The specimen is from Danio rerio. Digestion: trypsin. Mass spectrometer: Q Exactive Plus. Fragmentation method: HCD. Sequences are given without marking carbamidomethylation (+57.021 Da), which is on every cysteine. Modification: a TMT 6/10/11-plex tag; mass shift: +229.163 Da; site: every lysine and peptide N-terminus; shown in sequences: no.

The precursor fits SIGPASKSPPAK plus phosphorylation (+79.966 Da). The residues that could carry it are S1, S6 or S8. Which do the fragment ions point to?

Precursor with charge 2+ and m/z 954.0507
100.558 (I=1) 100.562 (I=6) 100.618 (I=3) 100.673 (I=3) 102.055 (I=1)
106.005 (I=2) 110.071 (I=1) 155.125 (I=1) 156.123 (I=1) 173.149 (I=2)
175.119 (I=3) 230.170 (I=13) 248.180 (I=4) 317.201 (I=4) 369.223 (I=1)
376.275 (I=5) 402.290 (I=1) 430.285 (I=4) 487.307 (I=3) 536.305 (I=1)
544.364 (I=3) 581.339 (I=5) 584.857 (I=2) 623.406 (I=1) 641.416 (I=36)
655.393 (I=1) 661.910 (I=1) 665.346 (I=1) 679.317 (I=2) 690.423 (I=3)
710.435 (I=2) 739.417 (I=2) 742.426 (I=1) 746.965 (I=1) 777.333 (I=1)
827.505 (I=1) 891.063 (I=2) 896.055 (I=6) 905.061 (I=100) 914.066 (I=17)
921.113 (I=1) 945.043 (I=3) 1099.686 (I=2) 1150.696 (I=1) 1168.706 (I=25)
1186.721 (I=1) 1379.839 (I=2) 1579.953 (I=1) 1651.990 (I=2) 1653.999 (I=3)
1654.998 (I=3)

The modification is located at S8, i.e. SIGPASKS[Phospho]PPAK. Take b6 at 742.426 and b7 at 1099.686: this evidence fits S8 and not S6. The observation of b1 at 317.201, b3 at 487.307 and b7 at 1099.686 is consistent with S8 and inconsistent with S1.

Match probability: 99%
Marked peaks: 376.28 y1, 544.36 y3, 641.42 y4, 739.42 y10²⁺, 317.20 b1, 430.29 b2, 487.31 b3, 655.39 b5, 742.43 b6, 1099.69 b7, 623.41 y4-H2O, 710.44 y5-H3PO4, 661.91 y9-H3PO4²⁺, 1379.84 y10-H3PO4, 690.42 y10-H3PO4²⁺, 746.97 y11-H3PO4²⁺, 1168.71 b8-H3PO4, 584.86 b8-H3PO4²⁺, 402.29 a2, 905.06 precursor-H3PO4²⁺, 945.04 precursor-H2O²⁺, 230.17 whole tag